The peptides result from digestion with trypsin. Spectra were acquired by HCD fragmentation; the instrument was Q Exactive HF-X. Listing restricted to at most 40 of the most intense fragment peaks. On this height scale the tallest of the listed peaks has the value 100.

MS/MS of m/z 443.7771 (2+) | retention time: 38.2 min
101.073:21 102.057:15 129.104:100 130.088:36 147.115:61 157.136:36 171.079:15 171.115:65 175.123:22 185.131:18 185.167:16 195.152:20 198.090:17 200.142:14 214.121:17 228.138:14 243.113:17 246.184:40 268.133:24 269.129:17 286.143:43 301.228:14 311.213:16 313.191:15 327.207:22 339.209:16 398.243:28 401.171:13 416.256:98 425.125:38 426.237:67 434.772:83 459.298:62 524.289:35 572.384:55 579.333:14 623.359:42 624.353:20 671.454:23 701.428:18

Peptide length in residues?
It contains 8 residues.

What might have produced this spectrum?
QSVINVVK, very strong, 99%

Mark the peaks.
147.115 y1, 246.184 y2, 459.298 y4, 572.384 y5, 671.454 y6, 129.104 y1-H2O, 130.088 y1-NH3, 198.090 b2-H2O, 524.289 b5-H2O, 623.359 b6-H2O, 101.073 a1, 434.772 precursor-H2O++, 313.191 NVV internal, 327.207 VIN internal

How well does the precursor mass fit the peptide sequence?
Calculated m/z 443.7715 implies an error of +12.7 ppm.

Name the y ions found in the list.
y1, y2, y4, y5 and y6.

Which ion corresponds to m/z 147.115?
mz=147.115; ion=y1; description=the last residue (K), charge 1+